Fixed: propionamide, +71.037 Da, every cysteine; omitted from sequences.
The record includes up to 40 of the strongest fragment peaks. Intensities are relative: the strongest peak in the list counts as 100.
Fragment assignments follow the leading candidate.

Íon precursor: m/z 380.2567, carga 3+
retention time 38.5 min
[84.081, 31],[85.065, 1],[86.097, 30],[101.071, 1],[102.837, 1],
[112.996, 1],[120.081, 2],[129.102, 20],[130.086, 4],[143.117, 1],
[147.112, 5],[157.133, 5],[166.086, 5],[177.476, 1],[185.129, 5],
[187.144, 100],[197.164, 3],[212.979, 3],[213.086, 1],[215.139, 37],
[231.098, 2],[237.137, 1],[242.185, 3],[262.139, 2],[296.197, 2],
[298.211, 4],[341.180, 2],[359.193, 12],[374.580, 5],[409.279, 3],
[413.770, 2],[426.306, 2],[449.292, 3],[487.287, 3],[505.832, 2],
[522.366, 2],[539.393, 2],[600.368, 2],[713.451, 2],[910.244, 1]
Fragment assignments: Imm-K-NH3 84.081, Imm-L/I 86.097, y(1)-H2O 129.102, y(1)-NH3 130.086, y(1) 147.112, b(2) 242.185, y(2) 262.139, b(3)-NH3 296.197, internal IAL 298.211, y(3)-H2O 341.180, y(3) 359.193, parent-NH3³⁺ 374.580, b(4)-NH3 409.279, y(7)²⁺ 413.770, b(4) 426.306, y(8)²⁺ 449.292, y(4) 487.287, y(9)²⁺ 505.832, b(5)-NH3 522.366, b(5) 539.393, y(5) 600.368, y(6) 713.451
Call: KIALLLKPDK, probability 99%
Molecular formula: C54H99N13O13; Theoretical neutral mass: 1137.7485 Da; Mass error: -0.2 ppm; From protein: Retinol-binding protein 5 (RBP5, P82708); Position in protein: 32-41; Organism: Bos taurus

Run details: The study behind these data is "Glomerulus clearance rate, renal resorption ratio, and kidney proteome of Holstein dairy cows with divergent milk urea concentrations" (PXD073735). Source organism: Bos taurus. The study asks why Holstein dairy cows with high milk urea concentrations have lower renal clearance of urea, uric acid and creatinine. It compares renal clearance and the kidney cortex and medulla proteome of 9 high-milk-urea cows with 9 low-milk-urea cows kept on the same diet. Experimental condition: strain: German Holstein; material: kidney cortex and medulla; medium: total mixed ration, 15% crude protein. Proteins were cut into peptides with trypsin. Acquisition instrument: Q Exactive HF.